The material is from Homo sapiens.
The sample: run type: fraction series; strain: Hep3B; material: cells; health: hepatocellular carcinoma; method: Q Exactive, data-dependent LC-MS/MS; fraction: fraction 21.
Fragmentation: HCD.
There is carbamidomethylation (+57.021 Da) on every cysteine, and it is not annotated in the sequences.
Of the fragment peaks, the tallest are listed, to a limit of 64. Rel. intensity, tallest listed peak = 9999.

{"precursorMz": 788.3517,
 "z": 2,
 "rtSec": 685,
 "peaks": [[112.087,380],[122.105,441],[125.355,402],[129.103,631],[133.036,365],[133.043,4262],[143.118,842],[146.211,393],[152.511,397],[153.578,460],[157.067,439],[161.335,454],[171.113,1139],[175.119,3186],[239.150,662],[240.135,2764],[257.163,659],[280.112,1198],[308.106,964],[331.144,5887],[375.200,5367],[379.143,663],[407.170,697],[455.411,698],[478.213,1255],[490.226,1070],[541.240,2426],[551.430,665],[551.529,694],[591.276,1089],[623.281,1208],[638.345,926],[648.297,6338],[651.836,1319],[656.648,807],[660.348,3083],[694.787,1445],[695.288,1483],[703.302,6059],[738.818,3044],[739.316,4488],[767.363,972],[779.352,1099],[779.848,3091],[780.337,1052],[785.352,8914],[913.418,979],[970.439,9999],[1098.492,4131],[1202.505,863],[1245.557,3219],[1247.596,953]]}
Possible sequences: {"VACFQGQHGTDAER": "99%"}
Chemical formula: C64H98N22O23S
Monoisotopic mass: 1574.6896 Da
Precursor error: -0.5 ppm
Bond coverage: 12 of 13
From protein: Rho GTPase-activating protein 17 (ARHGAP17, Q68EM7)
Location: 51-64
Taxon: Homo sapiens
Residues whose order the peaks leave open: A12-E13
Fragment matches: 112.087 is immonium R-NH3, 133.043 is immonium C(cam), 143.118 is a2, 171.113 is b2, 175.119 is y1, 280.112 is int. CF-CO, 308.106 is int. CF, 331.144 is b3, 375.200 is y3, 379.143 is int. ACF, 478.213 is b4, 490.226 is y4, 541.240 is y10-NH3++, 591.276 is y5, 623.281 is y11++, 648.297 is y6, 694.787 is y12-NH3++, 695.288 is y12-NH3++ isotope, 703.302 is y12++, 738.818 is y13++, 739.316 is y13++ isotope, 779.352 is precursor-H2O++, 779.848 is precursor-NH3++, 785.352 is y7, 913.418 is y8, 970.439 is y9, 1098.492 is y10, 1245.557 is y11